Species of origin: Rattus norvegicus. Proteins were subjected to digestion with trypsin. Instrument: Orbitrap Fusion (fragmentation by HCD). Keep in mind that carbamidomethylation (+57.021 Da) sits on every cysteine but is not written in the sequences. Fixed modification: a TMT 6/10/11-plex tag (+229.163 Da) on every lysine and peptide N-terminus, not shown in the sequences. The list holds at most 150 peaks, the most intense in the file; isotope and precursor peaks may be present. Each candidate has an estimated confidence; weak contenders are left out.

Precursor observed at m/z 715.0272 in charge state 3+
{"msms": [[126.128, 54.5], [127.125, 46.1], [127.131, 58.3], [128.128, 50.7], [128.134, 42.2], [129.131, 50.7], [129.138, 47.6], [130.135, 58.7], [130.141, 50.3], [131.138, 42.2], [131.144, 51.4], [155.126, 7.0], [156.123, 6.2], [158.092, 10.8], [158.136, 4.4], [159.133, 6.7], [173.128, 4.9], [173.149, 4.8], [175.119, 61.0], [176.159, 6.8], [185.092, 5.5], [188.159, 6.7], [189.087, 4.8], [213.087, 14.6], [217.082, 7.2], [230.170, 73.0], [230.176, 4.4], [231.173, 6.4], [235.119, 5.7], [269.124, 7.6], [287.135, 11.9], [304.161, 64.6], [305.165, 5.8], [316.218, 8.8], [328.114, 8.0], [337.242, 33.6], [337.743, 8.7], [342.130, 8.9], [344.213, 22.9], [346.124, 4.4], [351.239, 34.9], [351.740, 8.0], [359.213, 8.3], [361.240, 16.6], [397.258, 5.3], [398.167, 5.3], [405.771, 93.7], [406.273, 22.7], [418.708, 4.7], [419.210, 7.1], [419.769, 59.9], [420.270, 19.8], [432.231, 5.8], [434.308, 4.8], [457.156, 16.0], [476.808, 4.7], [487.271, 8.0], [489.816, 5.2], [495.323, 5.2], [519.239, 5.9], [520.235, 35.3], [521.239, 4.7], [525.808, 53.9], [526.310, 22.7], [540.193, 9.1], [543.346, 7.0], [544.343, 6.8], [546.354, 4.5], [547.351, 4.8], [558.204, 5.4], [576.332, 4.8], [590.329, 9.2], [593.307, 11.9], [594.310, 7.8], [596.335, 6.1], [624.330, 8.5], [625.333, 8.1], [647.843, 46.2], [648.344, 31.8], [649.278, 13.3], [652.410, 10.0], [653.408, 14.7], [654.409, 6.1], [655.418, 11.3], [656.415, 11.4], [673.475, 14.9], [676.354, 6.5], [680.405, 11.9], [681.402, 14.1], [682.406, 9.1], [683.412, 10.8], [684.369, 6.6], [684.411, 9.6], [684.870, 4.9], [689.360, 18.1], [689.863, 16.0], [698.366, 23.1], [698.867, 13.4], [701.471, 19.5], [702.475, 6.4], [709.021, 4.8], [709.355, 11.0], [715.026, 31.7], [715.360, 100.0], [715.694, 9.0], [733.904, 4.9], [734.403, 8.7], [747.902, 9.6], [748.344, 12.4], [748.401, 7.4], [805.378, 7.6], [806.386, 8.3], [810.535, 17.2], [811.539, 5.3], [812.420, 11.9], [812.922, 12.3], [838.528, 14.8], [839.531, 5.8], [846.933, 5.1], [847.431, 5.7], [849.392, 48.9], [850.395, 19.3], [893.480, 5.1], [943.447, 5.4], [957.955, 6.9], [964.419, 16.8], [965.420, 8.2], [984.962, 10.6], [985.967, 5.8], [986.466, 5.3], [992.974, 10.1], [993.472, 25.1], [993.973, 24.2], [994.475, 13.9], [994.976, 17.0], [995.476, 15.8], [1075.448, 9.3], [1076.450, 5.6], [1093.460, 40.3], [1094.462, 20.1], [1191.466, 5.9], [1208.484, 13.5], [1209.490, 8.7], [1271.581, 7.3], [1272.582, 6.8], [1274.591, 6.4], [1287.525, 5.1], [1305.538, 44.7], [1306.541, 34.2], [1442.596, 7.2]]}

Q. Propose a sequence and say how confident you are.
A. NKHPDEDTVESEER, 0.99

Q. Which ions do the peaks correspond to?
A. 230.170 cleaved tag, 304.161 y2, 175.119 y1, 419.769 b3++, 130.135 reporter, 127.131 reporter, 126.128 reporter, 525.808 b5++, 131.144 reporter, 128.128 reporter, 129.131 reporter, 130.141 reporter, 849.392 y7, 129.138 reporter, 647.843 b7++, 127.125 reporter, 1305.538 y11, 131.138 reporter, 128.134 reporter, 1093.460 y9, 520.235 y4, 351.239 b2++, 1306.541 y11 isotope, 648.344 b7++ isotope, 715.026 parent+++, 698.366 b8++, 344.213 b1, 526.310 b5++ isotope, 1094.462 y9 isotope, 420.270 b3++ isotope, 701.471 b2, 850.395 y7 isotope, 689.360 b8-H2O++, 810.535 a3, 964.419 y8, 457.156 int PDED, 689.863 b8-H2O++ isotope, 673.475 a2, 838.528 b3, 213.087 int PD, 1208.484 y10, 698.867 b8++ isotope, 649.278 y5, 748.344 y6, 812.922 b10++ isotope, 812.420 b10++, 287.135 y2-NH3, 709.355 parent-NH3+++, 158.092 y1-NH3, 747.902 b9++, 1075.448 y9-H2O, 590.329 b6++, 342.130 int PDE, 316.218 a1, 1209.490 y10 isotope, 965.420 y8 isotope, 351.740 b2++ isotope, 328.114 int EDT-H2O, 748.401 b9++ isotope, 217.082 int DT, 1442.596 y12, 702.475 b2 isotope, 231.173 cleaved tag isotope, 1191.466 y10-NH3, 839.531 b3 isotope, 305.165 y2 isotope, 235.119 int HP, 847.431 b11-H2O++ isotope, 1076.450 y9-H2O isotope, 185.092 int PD-CO, 558.204 int PDEDT, 811.539 a3 isotope, 495.323 int KH, 846.933 b11-H2O++, 1287.525 y11-H2O, 189.087 int DT-CO, 709.021 parent-H2O+++, 521.239 y4 isotope, 346.124 int EDT

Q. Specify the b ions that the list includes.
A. b1, b2, b3, b5, b6, b7, b8, b9 and b10.